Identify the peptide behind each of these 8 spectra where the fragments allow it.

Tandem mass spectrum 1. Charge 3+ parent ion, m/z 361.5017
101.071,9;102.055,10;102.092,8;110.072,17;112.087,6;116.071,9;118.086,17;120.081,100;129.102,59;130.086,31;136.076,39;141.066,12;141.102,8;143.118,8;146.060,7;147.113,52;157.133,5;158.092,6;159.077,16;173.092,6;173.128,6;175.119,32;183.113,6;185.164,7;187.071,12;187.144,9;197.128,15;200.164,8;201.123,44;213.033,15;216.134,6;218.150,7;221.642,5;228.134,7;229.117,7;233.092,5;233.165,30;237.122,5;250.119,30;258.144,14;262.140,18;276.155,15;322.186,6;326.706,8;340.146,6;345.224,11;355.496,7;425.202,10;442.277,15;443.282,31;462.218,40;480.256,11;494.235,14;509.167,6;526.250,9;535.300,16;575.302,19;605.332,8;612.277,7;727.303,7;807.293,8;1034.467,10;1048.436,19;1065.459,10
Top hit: not identified

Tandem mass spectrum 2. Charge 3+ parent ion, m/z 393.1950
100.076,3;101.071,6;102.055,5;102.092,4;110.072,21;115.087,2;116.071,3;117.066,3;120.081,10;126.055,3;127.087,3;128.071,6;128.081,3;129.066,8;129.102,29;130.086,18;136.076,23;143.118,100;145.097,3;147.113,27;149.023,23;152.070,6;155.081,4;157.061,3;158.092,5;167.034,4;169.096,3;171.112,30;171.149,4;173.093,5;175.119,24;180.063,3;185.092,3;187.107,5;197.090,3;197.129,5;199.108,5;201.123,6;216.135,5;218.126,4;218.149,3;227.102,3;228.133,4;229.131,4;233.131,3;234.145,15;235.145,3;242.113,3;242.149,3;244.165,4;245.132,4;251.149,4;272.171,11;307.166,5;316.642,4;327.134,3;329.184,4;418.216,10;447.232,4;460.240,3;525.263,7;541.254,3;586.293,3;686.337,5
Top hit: no reliable match

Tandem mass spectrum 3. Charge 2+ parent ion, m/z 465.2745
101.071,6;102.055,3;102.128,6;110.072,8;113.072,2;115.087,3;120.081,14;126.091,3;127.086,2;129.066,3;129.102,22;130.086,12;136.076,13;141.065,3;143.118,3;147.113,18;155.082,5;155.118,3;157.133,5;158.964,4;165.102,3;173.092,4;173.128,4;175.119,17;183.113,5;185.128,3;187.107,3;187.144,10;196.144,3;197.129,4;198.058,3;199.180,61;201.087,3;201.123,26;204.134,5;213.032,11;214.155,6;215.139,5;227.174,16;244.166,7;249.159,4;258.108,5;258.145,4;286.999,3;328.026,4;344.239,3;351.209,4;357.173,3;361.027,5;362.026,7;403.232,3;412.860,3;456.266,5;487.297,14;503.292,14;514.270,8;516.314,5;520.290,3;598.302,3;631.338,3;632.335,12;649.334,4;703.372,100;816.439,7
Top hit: LIAEGAVTR
Certainty: about even, 60%
Interpreted peaks:
Imm-E	102.055
y1	175.119
a2	199.180
b2	227.174
AEG internal	258.108
EGAV internal	357.173
p-H2O^2	456.266
y5	503.292
y6	632.335
y7	703.372

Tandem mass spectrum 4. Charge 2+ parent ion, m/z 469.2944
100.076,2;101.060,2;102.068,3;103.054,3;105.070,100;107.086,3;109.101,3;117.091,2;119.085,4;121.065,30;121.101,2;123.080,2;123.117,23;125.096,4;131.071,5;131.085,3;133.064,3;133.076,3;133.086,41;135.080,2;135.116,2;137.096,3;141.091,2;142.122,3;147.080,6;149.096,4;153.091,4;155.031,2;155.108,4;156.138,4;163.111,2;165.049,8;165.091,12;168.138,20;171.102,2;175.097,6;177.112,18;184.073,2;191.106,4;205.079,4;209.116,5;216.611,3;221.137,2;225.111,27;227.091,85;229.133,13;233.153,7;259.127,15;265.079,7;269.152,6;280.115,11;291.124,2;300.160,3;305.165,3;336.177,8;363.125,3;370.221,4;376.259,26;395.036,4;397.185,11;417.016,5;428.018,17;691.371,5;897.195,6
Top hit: unknown

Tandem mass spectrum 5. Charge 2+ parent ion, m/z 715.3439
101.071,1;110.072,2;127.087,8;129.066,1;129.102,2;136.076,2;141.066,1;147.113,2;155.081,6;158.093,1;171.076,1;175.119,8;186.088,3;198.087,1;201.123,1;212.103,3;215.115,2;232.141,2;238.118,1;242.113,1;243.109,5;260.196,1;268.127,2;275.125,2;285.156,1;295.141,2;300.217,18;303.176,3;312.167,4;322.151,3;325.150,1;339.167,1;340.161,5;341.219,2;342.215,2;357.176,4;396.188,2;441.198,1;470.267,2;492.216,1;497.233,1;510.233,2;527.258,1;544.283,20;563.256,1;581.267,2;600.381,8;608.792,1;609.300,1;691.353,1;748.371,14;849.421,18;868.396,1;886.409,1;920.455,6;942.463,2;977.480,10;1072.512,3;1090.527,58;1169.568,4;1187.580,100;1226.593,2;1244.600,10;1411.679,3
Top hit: unknown

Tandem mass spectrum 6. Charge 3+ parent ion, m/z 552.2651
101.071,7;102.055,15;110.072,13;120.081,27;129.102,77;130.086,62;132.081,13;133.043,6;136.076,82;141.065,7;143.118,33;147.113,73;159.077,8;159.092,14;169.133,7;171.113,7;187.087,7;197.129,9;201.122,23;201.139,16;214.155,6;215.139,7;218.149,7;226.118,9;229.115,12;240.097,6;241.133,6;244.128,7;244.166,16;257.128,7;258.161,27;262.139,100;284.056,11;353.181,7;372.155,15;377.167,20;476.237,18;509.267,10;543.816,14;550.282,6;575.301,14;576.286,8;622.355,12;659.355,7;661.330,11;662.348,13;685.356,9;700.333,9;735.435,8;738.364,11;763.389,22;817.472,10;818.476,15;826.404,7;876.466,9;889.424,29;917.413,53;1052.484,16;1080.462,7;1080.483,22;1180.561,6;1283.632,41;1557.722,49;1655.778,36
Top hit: unassigned

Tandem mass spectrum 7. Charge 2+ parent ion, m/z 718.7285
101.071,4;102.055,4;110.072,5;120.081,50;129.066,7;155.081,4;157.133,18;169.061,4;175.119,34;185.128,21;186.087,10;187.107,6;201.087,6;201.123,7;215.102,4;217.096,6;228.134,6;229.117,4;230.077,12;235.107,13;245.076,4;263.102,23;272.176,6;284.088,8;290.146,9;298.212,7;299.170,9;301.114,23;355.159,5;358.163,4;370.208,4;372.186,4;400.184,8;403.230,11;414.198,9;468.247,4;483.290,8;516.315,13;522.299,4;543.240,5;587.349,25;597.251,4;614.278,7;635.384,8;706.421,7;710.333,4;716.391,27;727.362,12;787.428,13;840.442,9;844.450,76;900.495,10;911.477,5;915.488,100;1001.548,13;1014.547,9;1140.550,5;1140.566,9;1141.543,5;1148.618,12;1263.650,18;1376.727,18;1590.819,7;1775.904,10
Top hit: unknown

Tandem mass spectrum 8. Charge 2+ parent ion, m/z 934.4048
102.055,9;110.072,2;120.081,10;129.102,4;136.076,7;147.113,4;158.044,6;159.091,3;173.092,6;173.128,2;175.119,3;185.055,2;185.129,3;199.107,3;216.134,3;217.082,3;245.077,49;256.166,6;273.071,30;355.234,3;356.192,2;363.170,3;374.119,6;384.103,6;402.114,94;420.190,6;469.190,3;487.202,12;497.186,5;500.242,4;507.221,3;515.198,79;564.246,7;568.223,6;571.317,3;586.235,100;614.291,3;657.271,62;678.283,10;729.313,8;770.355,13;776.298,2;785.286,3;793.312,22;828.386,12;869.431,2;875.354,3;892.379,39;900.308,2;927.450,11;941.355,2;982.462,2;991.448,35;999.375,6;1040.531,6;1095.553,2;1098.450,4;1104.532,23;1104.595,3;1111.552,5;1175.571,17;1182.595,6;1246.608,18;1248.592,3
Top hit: not identified

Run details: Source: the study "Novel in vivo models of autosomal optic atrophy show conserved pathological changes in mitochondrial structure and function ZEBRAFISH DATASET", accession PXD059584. Biological source: Danio rerio. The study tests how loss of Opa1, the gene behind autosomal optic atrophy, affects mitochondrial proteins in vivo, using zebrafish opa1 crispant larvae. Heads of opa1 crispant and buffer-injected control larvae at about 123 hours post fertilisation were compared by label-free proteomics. Proteolysis: trypsin. Measured on Q Exactive. Charge deconvolution was applied to those fragments whose charge was readable.